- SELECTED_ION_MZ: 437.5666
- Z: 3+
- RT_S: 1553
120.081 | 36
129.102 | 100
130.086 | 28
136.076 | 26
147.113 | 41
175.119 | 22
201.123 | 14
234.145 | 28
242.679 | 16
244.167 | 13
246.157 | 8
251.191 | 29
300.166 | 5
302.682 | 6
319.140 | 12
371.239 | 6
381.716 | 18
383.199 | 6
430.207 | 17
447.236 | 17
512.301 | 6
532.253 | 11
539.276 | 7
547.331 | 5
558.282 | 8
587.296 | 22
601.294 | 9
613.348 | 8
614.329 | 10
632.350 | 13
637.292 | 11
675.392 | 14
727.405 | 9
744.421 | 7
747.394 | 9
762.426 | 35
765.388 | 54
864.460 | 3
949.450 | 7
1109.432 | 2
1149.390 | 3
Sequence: KGNFVPYRDSK
Est. probability: 0.99
Share of listed intensity explained: 56%
Bonds covered: 5 of 10
Protein: Chromosome-associated kinesin KIF4 (Kif4, P33174)
Location: 283-293
Taxon: Mus musculus
Observed mass: 1309.678 Da
Peak annotations: 129.102 = y1-H2O, 765.388 = y6, 147.113 = y1, 120.081 = Imm-F, 234.145 = y2, 130.086 = y1-NH3, 136.076 = Imm-Y, 430.207 = b4-NH3, 447.236 = b4, 319.140 = int GNF, 532.253 = int PYRD, 539.276 = b9++, 383.199 = y6++, 300.166 = b3, 864.460 = y7

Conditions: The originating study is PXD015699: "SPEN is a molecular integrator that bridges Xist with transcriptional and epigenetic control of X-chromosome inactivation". The biological source of the sample is Mus musculus. Recorded for this sample: material: nuclear extract; extract: GFP-trap immunoprecipitate. Proteins were subjected to digestion with trypsin. Data were collected with HCD fragmentation on Q Exactive HF-X.